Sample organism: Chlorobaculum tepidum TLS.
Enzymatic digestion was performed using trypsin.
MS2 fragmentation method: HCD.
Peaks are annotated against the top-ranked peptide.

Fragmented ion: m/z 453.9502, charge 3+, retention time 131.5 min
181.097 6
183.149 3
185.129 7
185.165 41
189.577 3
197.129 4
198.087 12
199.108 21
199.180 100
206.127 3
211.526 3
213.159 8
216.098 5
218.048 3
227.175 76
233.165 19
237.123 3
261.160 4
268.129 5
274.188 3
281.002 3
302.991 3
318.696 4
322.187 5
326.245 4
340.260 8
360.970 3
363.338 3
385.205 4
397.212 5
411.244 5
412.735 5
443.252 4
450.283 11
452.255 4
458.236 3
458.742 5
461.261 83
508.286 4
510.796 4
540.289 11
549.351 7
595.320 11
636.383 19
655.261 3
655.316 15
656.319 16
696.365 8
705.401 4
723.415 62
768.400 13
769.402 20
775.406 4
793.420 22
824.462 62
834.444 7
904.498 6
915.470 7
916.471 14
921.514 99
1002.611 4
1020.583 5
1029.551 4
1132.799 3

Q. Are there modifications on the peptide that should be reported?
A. None.

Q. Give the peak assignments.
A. 199.18 = a2+ | 921.51 = y8+ | 461.26 = y8++ | 227.18 = b2+ | 723.42 = y6+ | 824.46 = y7+ | 185.17 = int(LV-CO) | 199.11 = int(PT) | 636.38 = y5+ | 450.28 = y3+ | 340.26 = b3+ | 213.16 = int(LV) | 549.35 = y4+ | 181.10 = int(PT-H2O) | 412.74 = y7++ | 1020.58 = y9+ | 318.70 = y5++ | 197.13 = int(VP) | 705.40 = y6-H2O+ | 452.26 = y8-H2O++ | 510.80 = y9++ | 326.25 = int(LLV)

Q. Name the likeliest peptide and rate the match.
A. ILLVPTSSVFRK
Assignment confidence: 99%
Probable co-eluting peptide: GSALLFLDEHVR (3+), giving 216.10 = b3+ | 274.19 = y2+ | 411.24 = y3+ | 540.29 = y4+ | 655.32 = y5+ | 768.40 = y6+ | 915.47 = y7+